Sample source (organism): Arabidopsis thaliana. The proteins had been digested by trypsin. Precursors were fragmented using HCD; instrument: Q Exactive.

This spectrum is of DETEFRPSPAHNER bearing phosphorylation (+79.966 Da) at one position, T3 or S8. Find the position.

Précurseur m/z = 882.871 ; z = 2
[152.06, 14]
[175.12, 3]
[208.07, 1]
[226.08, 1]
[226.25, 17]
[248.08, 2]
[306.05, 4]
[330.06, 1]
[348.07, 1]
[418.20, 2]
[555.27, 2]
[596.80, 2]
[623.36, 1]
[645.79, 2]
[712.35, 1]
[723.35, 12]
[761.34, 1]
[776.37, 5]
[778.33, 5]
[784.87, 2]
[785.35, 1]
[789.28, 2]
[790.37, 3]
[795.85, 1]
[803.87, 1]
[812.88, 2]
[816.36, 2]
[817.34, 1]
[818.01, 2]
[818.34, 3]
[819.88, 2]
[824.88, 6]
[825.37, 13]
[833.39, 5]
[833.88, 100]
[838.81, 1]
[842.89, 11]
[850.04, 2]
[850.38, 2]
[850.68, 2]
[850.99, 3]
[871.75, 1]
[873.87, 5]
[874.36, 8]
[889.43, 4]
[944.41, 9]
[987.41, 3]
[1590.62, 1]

The modification resides on S8; written in full, DETEFRPS(ph)PAHNER. On the basis of y_10^2 at 645.79, b_6 at 778.33 and y_8 at 987.41, the site that fits is S8, not T3.

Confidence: 99%
Fragment matches:
175.12: y_1
418.20: y_3
555.27: y_4
723.35: y_6
987.41: y_8
645.79: y_10^2
825.37: y_13^2
778.33: b_6
1590.62: b_13
889.43: y_8-H3PO4
596.80: y_10-H3PO4^2
776.37: y_13-H3PO4^2
816.36: y_13-H2O^2
944.41: b_8-H3PO4
833.88: p-H3PO4^2
873.87: p-H2O^2
874.36: p-NH3^2